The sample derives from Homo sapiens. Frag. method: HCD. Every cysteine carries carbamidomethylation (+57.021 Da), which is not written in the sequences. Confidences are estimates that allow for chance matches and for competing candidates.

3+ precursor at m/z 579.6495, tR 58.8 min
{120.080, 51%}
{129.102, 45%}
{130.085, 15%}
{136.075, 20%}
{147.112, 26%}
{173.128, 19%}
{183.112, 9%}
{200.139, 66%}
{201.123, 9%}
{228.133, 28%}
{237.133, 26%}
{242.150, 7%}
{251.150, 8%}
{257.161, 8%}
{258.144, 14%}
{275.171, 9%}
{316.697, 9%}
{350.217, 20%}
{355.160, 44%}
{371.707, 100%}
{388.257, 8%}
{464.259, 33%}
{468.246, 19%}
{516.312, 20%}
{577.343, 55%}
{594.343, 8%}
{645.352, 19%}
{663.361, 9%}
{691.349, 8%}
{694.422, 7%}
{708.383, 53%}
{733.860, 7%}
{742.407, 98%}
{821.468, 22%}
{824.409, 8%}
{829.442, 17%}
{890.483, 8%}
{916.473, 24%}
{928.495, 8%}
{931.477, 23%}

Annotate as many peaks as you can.
147.11: y_1, 275.17: y_2, 388.26: y_3, 516.31: y_4, 645.35: y_5, 742.41: y_6, 371.71: y_6(2+), 829.44: y_7, 916.47: y_8, 228.13: b_2, 464.26: b_4, 577.34: b_5, 708.38: b_6, 821.47: b_7, 129.10: y_1-H2O, 130.09: y_1-NH3, 257.16: y_2-H2O, 258.14: y_2-NH3, 890.48: b_8-H2O, 200.14: a_2, 173.13: int LS-CO, 183.11: int LS-H2O, 201.12: int LS, 237.13: int VH, 242.15: int QI, 251.15: int HL, 350.22: int IVH, 355.16: int PEQ, 468.25: int PEQI

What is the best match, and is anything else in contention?
NIVHLMLSSPEQIQK
How sure: high, 99%
Other candidates: none found

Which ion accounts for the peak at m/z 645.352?
The peak at m/z 645.352 belongs to y_5, i.e. the last 5 residues (EQIQK), charge 1+.

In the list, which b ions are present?
b2, b4, b5, b6 and b7.